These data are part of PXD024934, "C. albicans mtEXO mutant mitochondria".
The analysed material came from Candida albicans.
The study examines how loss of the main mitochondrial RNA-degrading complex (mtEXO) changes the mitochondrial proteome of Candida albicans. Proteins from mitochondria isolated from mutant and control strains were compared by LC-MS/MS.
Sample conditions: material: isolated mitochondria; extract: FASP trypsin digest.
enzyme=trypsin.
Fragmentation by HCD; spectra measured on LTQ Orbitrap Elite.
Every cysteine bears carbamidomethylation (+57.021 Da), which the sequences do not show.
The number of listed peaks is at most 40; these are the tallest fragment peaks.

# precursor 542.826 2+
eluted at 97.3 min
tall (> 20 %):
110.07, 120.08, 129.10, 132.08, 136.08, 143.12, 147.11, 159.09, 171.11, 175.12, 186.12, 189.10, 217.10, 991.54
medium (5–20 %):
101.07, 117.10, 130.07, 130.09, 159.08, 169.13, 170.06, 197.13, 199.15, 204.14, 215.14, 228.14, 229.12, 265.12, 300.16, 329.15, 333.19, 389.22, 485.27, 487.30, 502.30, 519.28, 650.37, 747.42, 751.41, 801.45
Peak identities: 101.07 (Imm-Q), 129.10 (y1-H2O), 130.09 (y1-NH3), 143.12 (a2), 147.11 (y1), 171.11 (b2), 389.22 (y3), 485.27 (y4-NH3), 502.30 (y4), 801.45 (y7)
Putative peptide: VALDAILNQK
Confidence in the match: very high, 99%
PTMs: none
Molecular formula: C48H85N13O15
Calculated mass: 1083.6288 Da
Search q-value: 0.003
Protein match: ATP synthase subunit alpha (ATP1, A0A1D8PDC4)
Protein positions: 216-225
Peptide ends: one end was not made by the enzyme